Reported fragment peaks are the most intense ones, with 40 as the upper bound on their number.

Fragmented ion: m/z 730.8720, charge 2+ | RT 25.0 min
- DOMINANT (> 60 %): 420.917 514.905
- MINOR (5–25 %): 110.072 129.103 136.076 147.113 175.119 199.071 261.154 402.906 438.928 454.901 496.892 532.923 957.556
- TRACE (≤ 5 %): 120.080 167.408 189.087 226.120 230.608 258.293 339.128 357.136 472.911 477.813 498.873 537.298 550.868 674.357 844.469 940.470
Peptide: ESASELAVHYLNK, probability 0.99
PTMs: none; Elemental formula: C64H101N17O22; Precursor mass error: -0.9 ppm; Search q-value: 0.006; Protein: T-complex protein 1, delta subunit (H312_00312, A0A059F5L4); Neutral mass: 1459.729 Da
Peak labels: 110.07 is immonium H, 129.10 is y1-H2O, 136.08 is immonium Y, 147.11 is y1, 189.09 is a2, 199.07 is b2-H2O, 261.15 is y2, 357.14 is b4-H2O, 537.30 is y4, 674.36 is y5, 844.47 is y7, 957.56 is y8

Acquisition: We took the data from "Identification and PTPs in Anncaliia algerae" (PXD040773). This one is from Anncaliia algerae. Sample details: material: purified polar tubes from germinated spores; extract: 2.5% SDS extract. enzyme=trypsin. Tandem mass spectra were obtained on Q Exactive HF by means of HCD fragmentation.